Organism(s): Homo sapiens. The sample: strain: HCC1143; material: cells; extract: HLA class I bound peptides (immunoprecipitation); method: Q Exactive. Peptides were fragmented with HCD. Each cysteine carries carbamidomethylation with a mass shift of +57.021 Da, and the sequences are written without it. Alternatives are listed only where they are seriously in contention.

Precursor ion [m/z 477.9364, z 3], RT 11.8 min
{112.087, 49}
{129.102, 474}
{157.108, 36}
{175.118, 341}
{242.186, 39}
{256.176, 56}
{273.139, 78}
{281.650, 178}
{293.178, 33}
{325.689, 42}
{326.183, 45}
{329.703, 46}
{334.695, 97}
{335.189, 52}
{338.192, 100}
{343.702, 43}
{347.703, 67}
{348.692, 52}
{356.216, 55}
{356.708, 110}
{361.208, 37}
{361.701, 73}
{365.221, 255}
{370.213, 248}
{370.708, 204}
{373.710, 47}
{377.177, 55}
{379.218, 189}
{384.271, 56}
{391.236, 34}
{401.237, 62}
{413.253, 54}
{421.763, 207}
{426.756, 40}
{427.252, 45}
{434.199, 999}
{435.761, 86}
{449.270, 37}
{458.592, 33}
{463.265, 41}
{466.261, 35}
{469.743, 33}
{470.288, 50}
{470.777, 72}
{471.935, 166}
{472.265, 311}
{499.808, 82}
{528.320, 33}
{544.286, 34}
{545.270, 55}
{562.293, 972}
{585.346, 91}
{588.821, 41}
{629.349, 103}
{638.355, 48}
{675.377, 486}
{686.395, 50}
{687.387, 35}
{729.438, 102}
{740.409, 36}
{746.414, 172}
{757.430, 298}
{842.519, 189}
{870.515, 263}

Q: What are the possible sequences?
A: RVKSNTAIKGSDR, 0.99

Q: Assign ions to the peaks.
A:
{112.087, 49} immonium R-NH3
{129.102, 474} ?
{157.108, 36} y(1)-H2O
{175.118, 341} y(1)
{242.186, 39} IK internal
{256.176, 56} b(2)
{273.139, 78} y(5)-NH3²⁺
{281.650, 178} y(5)²⁺
{293.178, 33} b(5)²⁺
{325.689, 42} ?
{326.183, 45} ?
{329.703, 46} ?
{334.695, 97} b(6)-H2O²⁺
{335.189, 52} b(6)-NH3²⁺
{338.192, 100} y(6)²⁺
{343.702, 43} b(6)²⁺
{347.703, 67} ?
{348.692, 52} ?
{356.216, 55} ?
{356.708, 110} ?
{361.208, 37} ?
{361.701, 73} ?
{365.221, 255} ?
{370.213, 248} b(7)-H2O²⁺
{370.708, 204} b(7)-NH3²⁺
{373.710, 47} y(7)²⁺
{377.177, 55} y(3)
{379.218, 189} b(7)²⁺
{384.271, 56} b(3)
{391.236, 34} ?
{401.237, 62} ?
{413.253, 54} ?
{421.763, 207} ?
{426.756, 40} b(8)-H2O²⁺
{427.252, 45} b(8)-NH3²⁺
{434.199, 999} y(4)
{435.761, 86} b(8)²⁺
{449.270, 37} ?
{458.592, 33} ?
{463.265, 41} ?
{466.261, 35} ?
{469.743, 33} ?
{470.288, 50} ?
{470.777, 72} ?
{471.935, 166} p-H2O³⁺
{472.265, 311} p-NH3³⁺
{499.808, 82} b(9)²⁺
{528.320, 33} b(10)²⁺
{544.286, 34} y(5)-H2O
{545.270, 55} y(5)-NH3
{562.293, 972} y(5)
{585.346, 91} b(5)
{588.821, 41} y(11)²⁺
{629.349, 103} b(12)²⁺
{638.355, 48} y(12)²⁺
{675.377, 486} y(6)
{686.395, 50} b(6)
{687.387, 35} ?
{729.438, 102} a(7)
{740.409, 36} b(7)-NH3
{746.414, 172} y(7)
{757.430, 298} b(7)
{842.519, 189} a(8)
{870.515, 263} b(8)

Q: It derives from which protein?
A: Eukaryotic translation initiation factor 2D (EIF2D, P41214), residues 7 to 19.

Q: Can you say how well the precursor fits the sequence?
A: The calculated value is m/z 477.9391, and the resulting error is -5.6 ppm.

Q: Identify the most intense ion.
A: Peak m/z 434.199 -> y(4): the last 4 residues (GSDR), charge 1+.

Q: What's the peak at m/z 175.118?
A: The ion y(1) gives the peak at m/z 175.118; it corresponds to the last residue (R), charge 1+.